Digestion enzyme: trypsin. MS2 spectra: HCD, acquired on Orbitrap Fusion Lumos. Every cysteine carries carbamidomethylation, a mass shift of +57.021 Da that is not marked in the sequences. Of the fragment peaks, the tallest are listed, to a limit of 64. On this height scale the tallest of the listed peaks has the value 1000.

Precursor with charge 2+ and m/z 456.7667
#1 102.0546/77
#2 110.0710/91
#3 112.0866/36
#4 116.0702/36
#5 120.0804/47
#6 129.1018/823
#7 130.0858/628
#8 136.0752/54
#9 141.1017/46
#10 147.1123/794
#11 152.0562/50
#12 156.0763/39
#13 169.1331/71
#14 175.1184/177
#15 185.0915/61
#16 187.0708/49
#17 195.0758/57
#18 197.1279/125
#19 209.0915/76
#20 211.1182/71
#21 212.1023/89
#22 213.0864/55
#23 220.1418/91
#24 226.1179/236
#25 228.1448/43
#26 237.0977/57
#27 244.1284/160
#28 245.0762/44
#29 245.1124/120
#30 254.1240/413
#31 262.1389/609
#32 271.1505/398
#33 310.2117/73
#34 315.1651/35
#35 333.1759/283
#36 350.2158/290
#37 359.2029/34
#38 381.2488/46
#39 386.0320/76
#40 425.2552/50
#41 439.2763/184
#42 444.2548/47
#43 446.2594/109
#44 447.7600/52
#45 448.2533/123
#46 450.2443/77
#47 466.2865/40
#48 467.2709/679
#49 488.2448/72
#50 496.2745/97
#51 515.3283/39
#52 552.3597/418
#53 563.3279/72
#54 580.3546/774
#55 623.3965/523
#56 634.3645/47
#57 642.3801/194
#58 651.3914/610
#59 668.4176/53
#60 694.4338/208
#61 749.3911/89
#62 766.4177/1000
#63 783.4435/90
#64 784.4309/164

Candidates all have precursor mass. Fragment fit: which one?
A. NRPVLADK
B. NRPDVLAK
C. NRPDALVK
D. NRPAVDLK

A, namely NRPVLADK. Matched b and y fragment ions: 10 for A, 4 for B, 4 for C and 4 for D.

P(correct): 99%
Fragment matches:
- b7, 766.4177
- y1-H2O, 129.1018
- y1, 147.1123
- b5, 580.3546
- b4, 467.2709
- y1-NH3, 130.0858
- b6, 651.3914
- y2, 262.1389
- a6, 623.3965
- a5, 552.3597
- b2-NH3, 254.1240
- b2, 271.1505
- y3, 333.1759
- y6, 642.3801
- a4, 439.2763
- y2-H2O, 244.1284
- internal PV, 197.1279
- p-NH3++, 448.2533
- y2-NH3, 245.1124
- y4, 446.2594
- internal PVLAD, 496.2745
- b7-NH3, 749.3911
- b4-NH3, 450.2443
- internal PVL, 310.2117
- b5-NH3, 563.3279
- internal PV-CO, 169.1331
- p-H2O++, 447.7600
- internal AD, 187.0708
- b6-NH3, 634.3645
- internal PVLA, 381.2488
- imm. R-NH3, 112.0866
- y3-H2O, 315.1651